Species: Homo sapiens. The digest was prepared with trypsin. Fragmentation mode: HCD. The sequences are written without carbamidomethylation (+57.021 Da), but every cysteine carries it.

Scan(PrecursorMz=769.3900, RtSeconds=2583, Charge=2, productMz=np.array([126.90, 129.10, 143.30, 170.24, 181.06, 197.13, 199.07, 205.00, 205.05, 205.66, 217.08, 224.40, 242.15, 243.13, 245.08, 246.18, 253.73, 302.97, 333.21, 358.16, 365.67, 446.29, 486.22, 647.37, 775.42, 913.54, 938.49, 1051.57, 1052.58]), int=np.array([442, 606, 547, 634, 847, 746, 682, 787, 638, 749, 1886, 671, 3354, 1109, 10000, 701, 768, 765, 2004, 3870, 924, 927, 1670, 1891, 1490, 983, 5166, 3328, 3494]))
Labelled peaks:
129.10: y1-H2O
217.08: a2
242.15: internal IQ
243.13: internal EI
245.08: b2
246.18: y2
333.21: y3
358.16: b3
446.29: y4
486.22: b4
647.37: y6
775.42: y7
938.49: y8
1051.57: y9
1052.58: y9 13C
Assignment: DEIQIYQSNLSVK picked at isotope +1, probability 75%; or DEIQ[Deamidated]IYQSNLSVK, probability 10%
Source protein: Secernin-3 (SCRN3, Q0VDG4); Location: 409-421